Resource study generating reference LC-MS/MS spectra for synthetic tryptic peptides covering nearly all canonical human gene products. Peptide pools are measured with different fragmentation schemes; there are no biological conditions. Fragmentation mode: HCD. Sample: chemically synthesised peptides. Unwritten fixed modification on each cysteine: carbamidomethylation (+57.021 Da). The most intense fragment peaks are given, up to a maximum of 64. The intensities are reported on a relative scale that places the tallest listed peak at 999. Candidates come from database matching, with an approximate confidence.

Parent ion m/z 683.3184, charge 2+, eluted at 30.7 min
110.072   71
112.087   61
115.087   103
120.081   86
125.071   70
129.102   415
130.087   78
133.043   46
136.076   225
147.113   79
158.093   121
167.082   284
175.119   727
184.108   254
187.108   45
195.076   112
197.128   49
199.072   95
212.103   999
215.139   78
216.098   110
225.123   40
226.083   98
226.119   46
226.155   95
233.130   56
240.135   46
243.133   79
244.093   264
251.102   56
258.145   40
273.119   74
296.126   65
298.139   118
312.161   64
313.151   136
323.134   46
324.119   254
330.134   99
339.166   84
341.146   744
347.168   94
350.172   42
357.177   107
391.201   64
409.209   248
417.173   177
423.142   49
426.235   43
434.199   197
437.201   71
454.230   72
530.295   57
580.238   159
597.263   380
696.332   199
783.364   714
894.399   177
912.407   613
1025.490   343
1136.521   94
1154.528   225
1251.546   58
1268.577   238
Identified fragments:
  212.103 b2+
  341.146 b3+
  175.119 y1+
  783.364 y7+
  912.407 y8+
  597.263 y5+
  1025.490 y9+
  244.093 internal NE
  184.108 a2+
  324.119 b3-NH3+
  1268.577 y11+
  1154.528 y10+
  136.076 Imm-Y
  696.332 y6+
  434.199 y4+
  417.173 y4-NH3+
  894.399 y8-H2O+
  580.238 y5-NH3+
  313.151 a3+
  158.093 y1-NH3+
  195.076 b2-NH3+
  216.098 internal NE-CO
  357.177 internal NEL
  226.083 internal NE-H2O
  347.168 y3+
  1136.521 y10-H2O+
  339.166 internal NEL-H2O
  243.133 internal EL
  215.139 internal EL-CO
  273.119 y2-NH3+
  454.230 b4+
  437.201 b4-NH3+
  112.087 Imm-R-NH3
  1251.546 y11-NH3+
  251.102 internal YS
  323.134 b3-H2O+
  187.108 internal SV
  426.235 a4+
  350.172 internal SVY
  225.123 internal EL-H2O
Proposed sequence: PNELESVYSGDR - near certain
Mods: none
Error: +1.0 ppm
Explained intensity: 78%
Bonds covered: 10 of 11
Precursor neutral mass: 1364.622 Da